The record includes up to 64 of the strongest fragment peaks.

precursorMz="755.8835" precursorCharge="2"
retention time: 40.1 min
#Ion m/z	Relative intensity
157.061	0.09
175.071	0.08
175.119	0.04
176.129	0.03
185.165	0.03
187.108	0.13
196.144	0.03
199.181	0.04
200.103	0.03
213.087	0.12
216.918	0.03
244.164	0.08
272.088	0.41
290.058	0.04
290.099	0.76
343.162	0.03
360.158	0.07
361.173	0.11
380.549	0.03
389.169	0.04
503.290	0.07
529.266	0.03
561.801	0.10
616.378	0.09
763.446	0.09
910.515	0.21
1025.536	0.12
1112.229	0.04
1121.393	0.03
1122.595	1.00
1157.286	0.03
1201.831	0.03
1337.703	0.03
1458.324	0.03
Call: SSDVPDFFLNITR
Assignment confidence: confident, 99%
Mods: none | Monoisotopic mass: 1509.7464 Da | Error: +4.0 ppm | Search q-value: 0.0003 | Specificity: one end was not made by the enzyme | Residues whose order the peaks leave open: N10-T12
Peak labels: 157.061 -> b2-H2O+, 175.071 -> b2+, 175.119 -> y1+, 213.087 -> internal PD, 272.088 -> b3-H2O+, 290.099 -> b3+, 360.158 -> internal PDF, 361.173 -> a4+, 389.169 -> b4+, 503.290 -> y4+, 561.801 -> y9++, 616.378 -> y5+, 763.446 -> y6+, 910.515 -> y7+, 1025.536 -> y8+, 1122.595 -> y9+

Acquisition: Sample conditions: organism: Plasmodium falciparum; strain: NF54; extract: streptavidin pull-down of biotinylated proteins; method: nanoLC-MS/MS Orbitrap Exploris 480 DDA positive mode. Digestion enzyme: trypsin. For these spectra the fragmentation method was HCD.